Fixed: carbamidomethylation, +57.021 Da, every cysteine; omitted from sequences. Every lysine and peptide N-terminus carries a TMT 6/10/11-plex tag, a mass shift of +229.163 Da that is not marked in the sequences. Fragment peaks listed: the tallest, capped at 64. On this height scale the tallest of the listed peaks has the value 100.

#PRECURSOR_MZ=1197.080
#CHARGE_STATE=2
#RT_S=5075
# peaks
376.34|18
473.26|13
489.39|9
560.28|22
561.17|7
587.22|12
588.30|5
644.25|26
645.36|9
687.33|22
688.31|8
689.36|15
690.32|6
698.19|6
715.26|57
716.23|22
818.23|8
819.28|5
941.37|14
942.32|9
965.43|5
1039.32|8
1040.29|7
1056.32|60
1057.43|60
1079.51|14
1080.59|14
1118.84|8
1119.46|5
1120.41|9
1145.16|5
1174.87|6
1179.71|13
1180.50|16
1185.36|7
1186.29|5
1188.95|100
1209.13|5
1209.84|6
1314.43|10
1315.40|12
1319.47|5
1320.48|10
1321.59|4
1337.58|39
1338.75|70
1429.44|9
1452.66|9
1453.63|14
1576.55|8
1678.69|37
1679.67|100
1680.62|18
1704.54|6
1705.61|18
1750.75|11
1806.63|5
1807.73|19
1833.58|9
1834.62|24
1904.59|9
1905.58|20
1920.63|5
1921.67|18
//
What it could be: {"NENGAPEDEENFEEAIK": "99%"}
PTMs: only the fixed ones
Chemical formula: C96[13C]8H159N23[15N]2O39
Calculated mass: 2392.1436 Da
Intensity explained: 54%
Cleavages seen: 13 of 16
Protein: NEDD8-activating enzyme E1 regulatory subunit (Nae1, Q8VBW6)
Residues: 254-270
Taxon: Mus musculus
Explained peaks:
376.34,y1
473.26,b2
489.39,y2
560.28,y3
561.17,y3+i
587.22,b3
588.30,b3+i
644.25,b4
645.36,b4+i
687.33,a5
689.36,y4
690.32,y4+i
698.19,b5-17
715.26,b5
716.23,b5+i
941.37,b7
942.32,b7+i
965.43,y6
1039.32,b8-17
1056.32,b8
1079.51,y7
1185.36,b9
1186.29,b9+i
1188.95,precursor-17(2+)
1314.43,b10
1319.47,y9-18
1320.48,y9-17
1321.59,y9-17+i
1337.58,y9
1452.66,y10
1678.69,y12
1704.54,b13
1806.63,y14
1833.58,b14
1904.59,b15

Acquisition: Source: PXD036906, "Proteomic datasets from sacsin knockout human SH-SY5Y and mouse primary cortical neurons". In terms of species, the sample is from Mus musculus. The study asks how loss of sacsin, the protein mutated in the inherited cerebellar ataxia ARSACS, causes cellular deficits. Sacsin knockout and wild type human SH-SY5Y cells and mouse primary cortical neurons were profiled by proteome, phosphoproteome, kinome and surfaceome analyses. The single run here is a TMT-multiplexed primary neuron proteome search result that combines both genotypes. Proteolytic enzyme: trypsin. Fragmentation method: CID. MS2 resolution: low (0.5 m/z tolerance).